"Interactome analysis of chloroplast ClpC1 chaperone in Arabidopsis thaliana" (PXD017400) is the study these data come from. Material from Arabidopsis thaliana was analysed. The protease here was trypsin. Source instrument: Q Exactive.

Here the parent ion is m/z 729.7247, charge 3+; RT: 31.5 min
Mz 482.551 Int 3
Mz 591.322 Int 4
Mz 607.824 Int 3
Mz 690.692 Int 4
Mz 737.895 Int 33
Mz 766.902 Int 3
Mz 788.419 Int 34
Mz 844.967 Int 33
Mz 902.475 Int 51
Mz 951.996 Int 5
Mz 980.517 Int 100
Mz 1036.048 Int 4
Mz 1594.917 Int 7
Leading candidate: VQGVDITPYPIARGEPATFR
Probability correct: 90%
Modified residues: none
Elemental formula: C99H155N27O29
Monoisotopic mass: 2186.1484 Da
Mass error: +1.8 ppm
Explained intensity: 94%
Bond coverage: 8 of 19
Neutral mass: 2186.152 Da
Order not shown by the fragments: V1-Q2, P8-Y9, P10-E15, P16-R20
Assignments: y5 591.322, y11(2+) 607.824, y13(2+) 737.895, y14(2+) 788.419, y15(2+) 844.967, y16(2+) 902.475, y17(2+) 951.996, y18(2+) 980.517, y19-17(2+) 1036.048